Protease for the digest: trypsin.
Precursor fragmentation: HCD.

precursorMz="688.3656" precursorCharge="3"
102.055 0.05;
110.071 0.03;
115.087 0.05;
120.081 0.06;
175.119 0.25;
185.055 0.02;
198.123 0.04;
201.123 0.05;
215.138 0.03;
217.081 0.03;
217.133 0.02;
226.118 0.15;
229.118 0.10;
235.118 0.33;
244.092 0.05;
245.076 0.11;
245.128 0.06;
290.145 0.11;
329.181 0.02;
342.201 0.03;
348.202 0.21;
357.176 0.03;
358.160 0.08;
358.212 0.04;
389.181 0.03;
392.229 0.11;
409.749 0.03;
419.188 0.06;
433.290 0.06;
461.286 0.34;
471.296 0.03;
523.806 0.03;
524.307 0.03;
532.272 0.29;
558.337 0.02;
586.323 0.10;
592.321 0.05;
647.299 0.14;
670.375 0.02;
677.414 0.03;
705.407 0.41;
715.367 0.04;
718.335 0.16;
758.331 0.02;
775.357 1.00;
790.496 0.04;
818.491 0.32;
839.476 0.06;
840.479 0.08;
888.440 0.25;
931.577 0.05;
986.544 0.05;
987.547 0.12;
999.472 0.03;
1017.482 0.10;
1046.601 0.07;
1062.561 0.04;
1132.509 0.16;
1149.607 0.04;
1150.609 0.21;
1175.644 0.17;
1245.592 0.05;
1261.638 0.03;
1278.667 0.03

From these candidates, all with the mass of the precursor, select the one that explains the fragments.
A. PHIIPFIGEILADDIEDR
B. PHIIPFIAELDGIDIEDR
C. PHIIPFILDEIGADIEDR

Answer C: PHIIPFILDEIGADIEDR. b and y ions matched to peaks: 13 for A, 13 for B and 22 for C.

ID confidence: 0.99
Peak identities:
y7: 775.36
b6: 705.41
b4: 461.29
b2: 235.12
b7: 818.49
y4: 532.27
y8: 888.44
y1: 175.12
b3: 348.20
b10: 1175.64
y10: 1132.51
y6: 718.34
y5: 647.30
int(DE): 245.08
y2: 290.15
int(LD): 229.12
int(PFILD): 586.32
y9: 1017.48
int(LDE): 358.16
b9: 1046.60
y3: 419.19
int(PF): 245.13
Imm-F: 120.08
a4: 433.29
int(LD-CO): 201.12
b8: 931.58
Imm-E: 102.06
y11: 1245.59
int(GAD): 244.09
a7: 790.50
int(IPF): 358.21
int(PFILDE): 715.37
int(ILD): 342.20
a6: 677.41
y9-H2O: 999.47
b9++ iso1: 524.31
Imm-H: 110.07
int(DE-CO): 217.08
int(IIPF): 471.30
int(IGAD): 357.18
b9++: 523.81
b7++: 409.75
y7-NH3: 758.33
b5: 558.34
int(PF-CO): 217.13